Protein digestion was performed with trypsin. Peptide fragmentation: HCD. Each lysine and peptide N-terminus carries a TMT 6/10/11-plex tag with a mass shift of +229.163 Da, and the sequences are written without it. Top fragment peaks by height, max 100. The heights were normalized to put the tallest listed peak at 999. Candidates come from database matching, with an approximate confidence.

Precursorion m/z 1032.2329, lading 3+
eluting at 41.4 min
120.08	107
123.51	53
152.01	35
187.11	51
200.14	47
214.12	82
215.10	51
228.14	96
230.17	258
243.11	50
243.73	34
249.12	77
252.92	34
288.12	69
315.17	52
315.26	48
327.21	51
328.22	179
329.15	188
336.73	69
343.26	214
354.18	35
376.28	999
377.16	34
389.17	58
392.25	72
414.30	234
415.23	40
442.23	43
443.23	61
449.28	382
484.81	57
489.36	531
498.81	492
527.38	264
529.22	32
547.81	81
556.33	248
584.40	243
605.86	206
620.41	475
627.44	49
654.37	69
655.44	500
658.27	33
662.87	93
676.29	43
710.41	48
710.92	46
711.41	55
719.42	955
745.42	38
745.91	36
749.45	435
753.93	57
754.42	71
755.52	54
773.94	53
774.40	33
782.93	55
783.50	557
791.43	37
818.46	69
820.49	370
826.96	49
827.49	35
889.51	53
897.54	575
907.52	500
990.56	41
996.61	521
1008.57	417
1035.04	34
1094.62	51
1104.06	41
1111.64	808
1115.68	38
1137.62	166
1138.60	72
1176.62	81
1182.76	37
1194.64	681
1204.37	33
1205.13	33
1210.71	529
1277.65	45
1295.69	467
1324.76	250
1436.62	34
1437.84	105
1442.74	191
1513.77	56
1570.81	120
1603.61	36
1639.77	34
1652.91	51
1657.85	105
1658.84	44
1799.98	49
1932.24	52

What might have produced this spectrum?
IALGAQNVDVNLSGAFTGETSAEMLK - 0.99

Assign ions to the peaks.
y1	376.28
y2	489.36
y3	620.41
y4	749.45
y5	820.49
y6	907.52
y7	1008.57
y8	1137.62
y9	1194.64
y10	1295.69
y13	1570.81
y14	1657.85
b1	343.26
b2	414.30
b3	527.38
b4	584.40
b5	655.44
b6	783.50
b7	897.54
b8	996.61
b9	1111.64
b10	1210.71
b11	1324.76
b12	1437.84
y6-18	889.51
y7-18	990.56
y9-18	1176.62
b9-17	1094.62
a1	315.26
a5	627.44
int. VD-28	187.11
int. NL-28	200.14
int. NV	214.12
int. VD	215.10
int. NL	228.14
int. QN	243.11
int. FT	249.12
int. TGE	288.12
int. NLS	315.17
int. VNL	327.21
int. NVD	329.15
int. DVNL	442.23
imm. F	120.08
intact tag	230.17